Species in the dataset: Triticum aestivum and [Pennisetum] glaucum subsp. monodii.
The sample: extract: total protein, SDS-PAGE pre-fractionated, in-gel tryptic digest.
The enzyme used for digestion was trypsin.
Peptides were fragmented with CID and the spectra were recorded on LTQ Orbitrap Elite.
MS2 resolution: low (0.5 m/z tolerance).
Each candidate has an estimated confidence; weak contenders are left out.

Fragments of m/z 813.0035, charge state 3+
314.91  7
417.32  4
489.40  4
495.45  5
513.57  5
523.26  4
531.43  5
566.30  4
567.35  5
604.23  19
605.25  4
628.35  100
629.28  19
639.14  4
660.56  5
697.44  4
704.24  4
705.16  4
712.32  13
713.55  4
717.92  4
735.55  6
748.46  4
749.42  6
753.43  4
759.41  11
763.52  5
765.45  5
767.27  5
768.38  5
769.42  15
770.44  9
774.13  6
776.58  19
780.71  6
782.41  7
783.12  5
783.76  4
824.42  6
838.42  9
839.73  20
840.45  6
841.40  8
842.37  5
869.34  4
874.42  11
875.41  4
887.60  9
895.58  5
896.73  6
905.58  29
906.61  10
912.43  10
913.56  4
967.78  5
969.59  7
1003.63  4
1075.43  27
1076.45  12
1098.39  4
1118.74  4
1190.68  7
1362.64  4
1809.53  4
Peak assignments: 417.32 [y4]; 531.43 [y6]; 628.35 [y7]; 314.91 [y7++]; 759.41 [y8]; 874.42 [y9]; 1362.64 [y13]; 763.52 [y14++]; 712.32 [b6]; 841.40 [b7]; 912.43 [b8]; 1075.43 [b9]; 1190.68 [b10]; 717.92 [b12++]; 782.41 [b13++]; 839.73 [b14++]; 905.58 [b15++]; 566.30 [b5-H2O]; 567.35 [b5-NH3]; 824.42 [b7-NH3]; 629.28 [y7 iso1]; 842.37 [b7 iso1]; 875.41 [y9 iso1]; 913.56 [b8 iso1]; 1076.45 [b9 iso1]
Rank 1: QQQQAQEAYDEDEDMPGGGGQR [99%]
Monoisotopic mass: 2435.9884 Da | Share of listed intensity explained: 58% | Precursor neutral mass: 2435.989 Da